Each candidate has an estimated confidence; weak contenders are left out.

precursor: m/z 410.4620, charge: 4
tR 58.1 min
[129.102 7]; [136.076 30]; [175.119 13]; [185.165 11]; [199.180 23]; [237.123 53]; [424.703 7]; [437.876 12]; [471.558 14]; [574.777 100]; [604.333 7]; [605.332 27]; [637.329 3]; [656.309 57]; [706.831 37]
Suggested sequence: LITYGKDRDEAMAR, 0.90
PTMs: none
Calculated monoisotopic mass: 1637.8195 Da
Bonds covered: 5 of 13
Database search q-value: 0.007
Source protein: Biotin carboxylase (accC, Q88QD6)
Position in protein: 391-404
Taxon: Pseudomonas putida
Neutral mass: 1637.819 Da
Order not fixed by the main ion series: G5-D7, R8-A13
Peak assignments: y10++ at 574.777, y11++ at 656.309, y12++ at 706.831, Imm-Y at 136.076, a2 at 199.180, y12+++ at 471.558, y1 at 175.119, y11+++ at 437.876, y7++ at 424.703

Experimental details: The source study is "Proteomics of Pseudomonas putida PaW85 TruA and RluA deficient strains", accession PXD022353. The sample material stems from Pseudomonas putida KT2440. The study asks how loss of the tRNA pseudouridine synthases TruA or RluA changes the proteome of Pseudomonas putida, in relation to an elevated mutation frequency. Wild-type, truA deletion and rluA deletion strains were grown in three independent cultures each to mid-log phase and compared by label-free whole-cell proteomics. The sample: strain: PaW85 (KT2440 isogenic); material: whole cells; genotype: wild type; medium: M9 glucose + casamino acids; time: mid-log phase. Peptides were produced with trypsin as the protease. Run on LTQ Orbitrap XL.